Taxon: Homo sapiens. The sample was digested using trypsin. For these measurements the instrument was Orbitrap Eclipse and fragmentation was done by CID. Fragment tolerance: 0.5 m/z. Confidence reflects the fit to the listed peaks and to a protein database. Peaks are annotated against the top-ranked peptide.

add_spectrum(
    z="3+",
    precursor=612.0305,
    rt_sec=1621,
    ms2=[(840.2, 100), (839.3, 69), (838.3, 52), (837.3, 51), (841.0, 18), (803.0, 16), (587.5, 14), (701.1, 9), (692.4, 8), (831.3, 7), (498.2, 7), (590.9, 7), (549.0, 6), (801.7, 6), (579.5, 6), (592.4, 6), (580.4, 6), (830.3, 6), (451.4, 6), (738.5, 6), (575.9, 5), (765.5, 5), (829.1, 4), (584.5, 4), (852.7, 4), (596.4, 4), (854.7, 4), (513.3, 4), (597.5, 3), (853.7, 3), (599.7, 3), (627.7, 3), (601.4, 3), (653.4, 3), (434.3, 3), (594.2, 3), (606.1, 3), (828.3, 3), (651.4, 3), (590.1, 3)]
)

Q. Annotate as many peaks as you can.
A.
- 839.3: y5+
- 701.1: y7++
- 451.4: y1+
- 738.5: y4+
- 651.4: y3+

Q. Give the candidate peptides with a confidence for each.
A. [TMTpro]-EK[TMTpro]ETSAEK[TMTpro]
Probability correct: 99%

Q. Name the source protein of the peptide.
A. MYND-type zinc finger-containing chromatin reader ZMYND8 (ZMYND8, Q9ULU4), residues 1106 to 1113.

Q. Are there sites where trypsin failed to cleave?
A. n = 1; after K2.

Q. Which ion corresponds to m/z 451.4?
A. That peak, m/z 451.4, is y1+: the last residue (K), charge 1+.